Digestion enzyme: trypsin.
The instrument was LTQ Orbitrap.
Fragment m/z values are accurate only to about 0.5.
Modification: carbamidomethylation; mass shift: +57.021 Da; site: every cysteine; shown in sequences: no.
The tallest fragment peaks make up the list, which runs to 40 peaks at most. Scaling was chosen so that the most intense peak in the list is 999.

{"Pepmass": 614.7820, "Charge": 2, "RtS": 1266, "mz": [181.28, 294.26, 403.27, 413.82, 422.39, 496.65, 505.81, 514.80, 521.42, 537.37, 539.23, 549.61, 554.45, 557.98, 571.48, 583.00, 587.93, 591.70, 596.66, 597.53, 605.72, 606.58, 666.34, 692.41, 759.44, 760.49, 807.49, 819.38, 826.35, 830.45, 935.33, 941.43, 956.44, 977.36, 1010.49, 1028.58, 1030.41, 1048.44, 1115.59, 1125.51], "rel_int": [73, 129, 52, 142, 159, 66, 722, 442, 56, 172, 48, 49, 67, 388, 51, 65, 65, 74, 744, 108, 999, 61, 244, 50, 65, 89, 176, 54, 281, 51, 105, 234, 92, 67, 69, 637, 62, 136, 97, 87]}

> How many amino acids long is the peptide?
Residues: 10.

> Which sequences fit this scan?
1) LSSDCEDQIR[+6.0201] (0.99)

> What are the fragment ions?
181.28,y1+
294.26,y2+
403.27,b4+
413.82,y6++
422.39,y3+
505.81,y8-H2O++
514.80,y8++
537.37,y4+
605.72,parent-H2O++
666.34,y5+
692.41,b6+
807.49,b7+
826.35,y6+
935.33,b8+
941.43,y7+
1010.49,y8-H2O+
1028.58,y8+
1030.41,b9-H2O+
1048.44,b9+
1115.59,y9+

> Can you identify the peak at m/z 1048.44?
Assignment for m/z 1048.44: b9+, i.e. the first 9 residues (LSSDCEDQI), charge 1+.